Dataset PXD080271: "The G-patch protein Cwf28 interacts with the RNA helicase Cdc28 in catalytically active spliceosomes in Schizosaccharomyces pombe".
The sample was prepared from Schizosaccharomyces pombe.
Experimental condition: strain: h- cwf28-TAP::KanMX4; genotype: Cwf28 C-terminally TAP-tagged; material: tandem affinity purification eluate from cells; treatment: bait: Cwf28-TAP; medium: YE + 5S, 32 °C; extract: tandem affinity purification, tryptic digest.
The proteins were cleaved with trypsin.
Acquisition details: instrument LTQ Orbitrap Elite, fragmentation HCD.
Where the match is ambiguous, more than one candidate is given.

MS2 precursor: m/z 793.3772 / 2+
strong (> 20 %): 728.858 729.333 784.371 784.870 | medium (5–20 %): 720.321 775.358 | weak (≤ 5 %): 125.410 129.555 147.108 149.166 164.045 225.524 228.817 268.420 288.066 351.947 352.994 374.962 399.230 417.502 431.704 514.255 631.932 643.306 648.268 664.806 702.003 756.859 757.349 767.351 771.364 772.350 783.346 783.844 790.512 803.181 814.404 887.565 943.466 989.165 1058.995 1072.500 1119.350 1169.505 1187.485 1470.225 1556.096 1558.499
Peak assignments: {"814.404": "y7", "943.466": "y8", "1072.500": "y9", "728.858": "y12^2", "399.230": "b3", "514.255": "b4", "643.306": "b5", "772.350": "b6", "720.321": "b12^2", "1169.505": "y10-H2O", "784.371": "precursor-H2O^2", "784.870": "precursor-NH3^2"}
Assignment: EIRDEEQLFAGEK plus a sodium ion in place of a proton (+21.982 Da), site not determined - 0.90
Neutral mass: 1584.740 Da